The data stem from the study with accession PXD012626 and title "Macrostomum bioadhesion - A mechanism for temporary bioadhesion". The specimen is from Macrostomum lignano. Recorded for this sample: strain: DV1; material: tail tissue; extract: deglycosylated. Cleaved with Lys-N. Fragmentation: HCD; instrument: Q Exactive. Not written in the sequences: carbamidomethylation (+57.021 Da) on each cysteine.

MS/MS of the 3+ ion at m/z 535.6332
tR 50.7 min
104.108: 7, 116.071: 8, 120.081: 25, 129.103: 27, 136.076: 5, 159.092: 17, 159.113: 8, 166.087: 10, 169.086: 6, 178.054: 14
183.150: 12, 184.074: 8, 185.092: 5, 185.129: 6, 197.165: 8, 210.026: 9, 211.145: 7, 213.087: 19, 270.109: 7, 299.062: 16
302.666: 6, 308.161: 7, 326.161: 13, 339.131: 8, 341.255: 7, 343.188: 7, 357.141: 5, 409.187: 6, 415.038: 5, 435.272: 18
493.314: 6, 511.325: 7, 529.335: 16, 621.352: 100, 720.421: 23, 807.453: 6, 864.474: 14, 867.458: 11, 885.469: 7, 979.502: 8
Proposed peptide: KVLSTPDGSVWRLF
Confidence in the match: 99%
Formula: C75H117N19O20 | Theoretical neutral mass: 1603.8722 Da | Error: +3.4 ppm | Precursor neutral mass: 1603.878 Da | Stretches of unproven order: K1-L3, S4-T5, R12-L13
Ion assignments: {"166.087": "y1", "435.272": "y3", "621.352": "y4", "720.421": "y5", "807.453": "y6", "864.474": "y7", "979.502": "y8", "341.255": "b3", "529.335": "b5", "885.469": "b9", "302.666": "y4-NH3^2", "211.145": "b2-NH3", "511.325": "b5-H2O", "867.458": "b9-H2O", "185.092": "internal PD-CO", "213.087": "internal PD", "270.109": "internal PDG", "343.188": "internal WR", "357.141": "internal PDGS", "120.081": "imm. F", "159.092": "imm. W"}